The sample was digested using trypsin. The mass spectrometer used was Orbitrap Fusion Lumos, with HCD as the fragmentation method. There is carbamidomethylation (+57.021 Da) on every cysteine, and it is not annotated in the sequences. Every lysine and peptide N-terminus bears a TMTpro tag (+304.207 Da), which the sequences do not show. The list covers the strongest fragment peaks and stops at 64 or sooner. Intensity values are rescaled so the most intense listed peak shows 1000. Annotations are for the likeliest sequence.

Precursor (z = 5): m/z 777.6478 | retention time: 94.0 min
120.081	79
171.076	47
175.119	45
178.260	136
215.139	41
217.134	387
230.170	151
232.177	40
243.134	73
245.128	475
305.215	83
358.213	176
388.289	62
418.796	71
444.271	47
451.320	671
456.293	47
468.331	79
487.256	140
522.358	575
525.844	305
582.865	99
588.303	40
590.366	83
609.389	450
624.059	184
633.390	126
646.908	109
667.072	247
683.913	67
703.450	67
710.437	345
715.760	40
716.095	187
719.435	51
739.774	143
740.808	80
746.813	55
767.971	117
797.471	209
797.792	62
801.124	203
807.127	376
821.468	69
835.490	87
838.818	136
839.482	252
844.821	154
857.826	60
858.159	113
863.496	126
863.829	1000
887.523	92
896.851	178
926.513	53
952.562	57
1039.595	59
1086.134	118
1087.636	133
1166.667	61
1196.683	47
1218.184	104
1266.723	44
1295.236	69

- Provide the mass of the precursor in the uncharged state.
  3883.203 Da, found by subtracting 1.00728 from the m/z and multiplying the difference by 5.

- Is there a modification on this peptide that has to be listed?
  Negative.

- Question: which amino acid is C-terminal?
  Lysine, i.e. K.

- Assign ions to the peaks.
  [(451.320, "y1"), (522.358, "y2"), (609.389, "y3"), (710.437, "y4"), (839.482, "y5"), (952.562, "y6"), (1196.683, "y8"), (418.796, "b2^2"), (468.331, "b3^2"), (525.844, "b4^2"), (582.865, "b5^2"), (633.390, "b6^2"), (683.913, "b7^2"), (719.435, "b8^2"), (624.059, "b9^3"), (667.072, "b10^3"), (716.095, "b11^3"), (739.774, "b12^3"), (1166.667, "b13^2"), (807.127, "b14^3"), (1266.723, "b15^2"), (844.821, "b15^3"), (1295.236, "b16^2"), (863.829, "b16^3"), (896.851, "b17^3"), (821.468, "y5-18"), (215.139, "int LE-28"), (217.134, "int PF-28"), (243.134, "int LE"), (245.128, "int PF"), (358.213, "int PFL"), (487.256, "int PFLE"), (588.303, "int PFLET"), (120.081, "imm F"), (305.215, "intact tag")]

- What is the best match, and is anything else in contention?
  KVVDNTTAKEFADSLGVPFLETSAK
Match probability: 0.99

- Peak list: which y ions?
  y1, y2, y3, y4, y5, y6 and y8.

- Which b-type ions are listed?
  b2, b3, b4, b5, b6, b7, b8, b9, b10, b11, b12, b13, b14, b15, b16 and b17.

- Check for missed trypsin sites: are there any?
  missed=2; after K1 and K9.

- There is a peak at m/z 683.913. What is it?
  m/z 683.913 = b7^2; the first 7 residues (KVVDNTT), charge 2+.